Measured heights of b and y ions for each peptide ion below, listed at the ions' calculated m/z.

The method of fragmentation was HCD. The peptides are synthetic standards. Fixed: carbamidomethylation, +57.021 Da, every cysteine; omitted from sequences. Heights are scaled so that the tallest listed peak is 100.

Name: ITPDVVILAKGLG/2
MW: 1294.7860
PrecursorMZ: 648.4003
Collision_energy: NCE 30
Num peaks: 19
189.1234 3 y2+
215.1390 41 b2+
246.1448 3 y3+
374.2398 28 y4+
445.2769 36 y5+
526.2871 5 b5+
541.3344 100 y11++
554.3422 1 b11++
558.3610 42 y6+
591.8583 10 y12++
625.3555 5 b6+
671.4450 54 y7+
738.4396 3 b7+
770.5134 35 y8+
869.5818 14 y9+
984.6088 9 y10+
1081.6616 26 y11+
1107.6772 2 b11+
1182.7092 1 y12+

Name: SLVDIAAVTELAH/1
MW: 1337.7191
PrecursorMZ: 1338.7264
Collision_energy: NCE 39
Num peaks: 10
156.0768 100 y1+
201.1234 93 b2+
227.1139 48 y2+
300.1918 29 b3+
340.1979 10 y3+
415.2187 85 b4+
528.3028 15 b5+
570.2882 14 y5+
599.3399 19 b6+
670.3770 18 b7+

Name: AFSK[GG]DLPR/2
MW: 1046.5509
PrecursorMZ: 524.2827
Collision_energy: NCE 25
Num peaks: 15
175.1190 6 y1+
219.1128 35 b2+
272.1717 51 y2+
306.1448 8 b3+
371.7140 6 y5++
385.2558 22 y3+
415.2299 100 y6++
488.7642 37 y7++
500.2827 31 y4+
548.2827 4 b4+
663.3097 9 b5+
742.4206 17 y5+
776.3937 26 b6+
829.4526 98 y6+
873.4465 3 b7+

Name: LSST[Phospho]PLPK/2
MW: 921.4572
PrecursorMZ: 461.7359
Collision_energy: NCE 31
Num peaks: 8
147.1128 23 y1+
201.1234 34 b2+
244.1656 100 y2+
357.2496 4 y3+
454.3024 77 y4+
566.2222 8 b5+
722.3484 31 y6+
809.3804 93 y7+

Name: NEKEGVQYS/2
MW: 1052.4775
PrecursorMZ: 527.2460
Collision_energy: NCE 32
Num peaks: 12
106.0499 32 y1+
244.0928 21 b2+
269.1132 100 y2+
329.1638 4 b6++
393.1931 10 b7++
397.1718 8 y3+
501.2303 18 b4+
553.2617 6 y5+
558.2518 13 b5+
657.3203 60 b6+
785.3788 72 b7+
810.3992 36 y7+

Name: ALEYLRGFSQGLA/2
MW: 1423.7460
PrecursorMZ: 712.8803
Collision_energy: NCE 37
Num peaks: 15
185.1284 73 b2+
203.1390 21 y2+
260.1605 5 y3+
314.1711 27 b3+
477.2344 6 b4+
746.4196 26 b6+
803.4410 10 b7+
835.4421 23 y8+
948.5261 21 y9+
950.5094 15 b8+
1037.5415 19 b9+
1111.5895 29 y10+
1165.6000 16 b10+
1222.6215 100 b11+
1240.6321 30 y11+

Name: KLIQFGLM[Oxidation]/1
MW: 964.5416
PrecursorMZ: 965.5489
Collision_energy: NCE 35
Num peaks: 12
166.0532 100 y1+
242.1863 20 b2+
279.1373 39 y2+
336.1588 30 y3+
355.2704 36 b3+
483.2272 59 y4+
483.3289 27 b4+
611.2858 21 y5+
630.3973 39 b5+
687.4188 29 b6+
724.3698 8 y6+
800.5029 51 b7+

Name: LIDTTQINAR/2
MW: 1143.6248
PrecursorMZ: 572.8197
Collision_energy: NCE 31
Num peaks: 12
175.1190 4 y1+
227.1754 28 b2+
246.1561 1 y2+
342.2024 7 b3+
360.1990 6 y3+
443.2500 2 b4+
473.2831 9 y4+
601.3416 12 y5+
702.3893 17 y6+
803.4370 22 y7+
918.4639 100 y8+
1031.5480 6 y9+